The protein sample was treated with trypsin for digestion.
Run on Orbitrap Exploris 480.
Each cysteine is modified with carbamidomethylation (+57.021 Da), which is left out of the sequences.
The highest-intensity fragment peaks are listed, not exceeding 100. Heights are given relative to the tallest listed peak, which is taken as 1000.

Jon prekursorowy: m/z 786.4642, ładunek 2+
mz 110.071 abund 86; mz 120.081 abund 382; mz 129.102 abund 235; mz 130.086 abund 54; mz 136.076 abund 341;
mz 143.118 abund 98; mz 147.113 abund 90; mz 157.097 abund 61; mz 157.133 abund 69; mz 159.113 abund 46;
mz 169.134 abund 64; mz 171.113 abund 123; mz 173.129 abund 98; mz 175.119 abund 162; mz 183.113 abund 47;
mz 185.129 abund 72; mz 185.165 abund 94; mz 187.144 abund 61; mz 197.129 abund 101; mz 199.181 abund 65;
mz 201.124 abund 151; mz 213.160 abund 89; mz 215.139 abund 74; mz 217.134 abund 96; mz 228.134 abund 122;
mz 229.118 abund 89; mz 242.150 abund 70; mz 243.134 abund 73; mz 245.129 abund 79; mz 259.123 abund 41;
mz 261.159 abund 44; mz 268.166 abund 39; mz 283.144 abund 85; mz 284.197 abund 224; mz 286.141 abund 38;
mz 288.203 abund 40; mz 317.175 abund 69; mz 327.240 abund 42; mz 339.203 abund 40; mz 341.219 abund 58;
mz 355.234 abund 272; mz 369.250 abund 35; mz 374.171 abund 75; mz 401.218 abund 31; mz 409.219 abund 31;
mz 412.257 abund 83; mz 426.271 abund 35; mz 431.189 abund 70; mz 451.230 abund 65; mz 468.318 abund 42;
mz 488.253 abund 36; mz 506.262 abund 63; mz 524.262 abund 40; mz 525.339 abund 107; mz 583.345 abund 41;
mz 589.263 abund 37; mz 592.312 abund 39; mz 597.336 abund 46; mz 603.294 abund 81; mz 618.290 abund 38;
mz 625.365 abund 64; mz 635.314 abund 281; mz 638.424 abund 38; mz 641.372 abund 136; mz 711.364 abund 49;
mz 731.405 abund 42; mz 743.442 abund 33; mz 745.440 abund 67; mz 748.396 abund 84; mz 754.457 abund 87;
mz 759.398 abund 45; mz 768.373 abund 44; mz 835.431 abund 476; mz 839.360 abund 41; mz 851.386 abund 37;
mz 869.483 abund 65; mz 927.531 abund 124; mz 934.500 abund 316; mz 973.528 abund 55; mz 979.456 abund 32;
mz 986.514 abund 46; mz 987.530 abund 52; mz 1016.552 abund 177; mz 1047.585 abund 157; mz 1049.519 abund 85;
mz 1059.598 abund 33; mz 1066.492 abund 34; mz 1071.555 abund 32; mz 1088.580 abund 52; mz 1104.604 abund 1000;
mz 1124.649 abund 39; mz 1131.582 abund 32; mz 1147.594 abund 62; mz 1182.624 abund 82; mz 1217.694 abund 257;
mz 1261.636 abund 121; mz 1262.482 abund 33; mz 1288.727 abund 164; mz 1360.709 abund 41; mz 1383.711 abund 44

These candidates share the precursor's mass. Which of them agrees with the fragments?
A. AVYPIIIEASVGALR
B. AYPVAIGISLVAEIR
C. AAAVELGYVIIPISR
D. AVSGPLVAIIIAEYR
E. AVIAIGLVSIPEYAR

Selected: E, AVIAIGLVSIPEYAR. The counts of b and y ions that match are 3 for A, 2 for B, 1 for C, 2 for D and 16 for E.

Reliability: confident, 99%
Assigned peaks: y1 = 175.119, y3 = 409.219, y5 = 635.314, y6 = 748.396, y7 = 835.431, y8 = 934.500, y9 = 1047.585, y10 = 1104.604, y11 = 1217.694, y12 = 1288.727, b2 = 171.113, b3 = 284.197, b4 = 355.234, b5 = 468.318, b6 = 525.339, b7 = 638.424, y5-NH3 = 618.290, a2 = 143.118, a4 = 327.240, int IA-CO = 157.133, int SI-CO = 173.129, int SI-H2O = 183.113, int IA = 185.129, int VI-CO = 185.165, int SI = 201.124, int VI = 213.160, int AIG = 242.150, imm(Y) = 136.076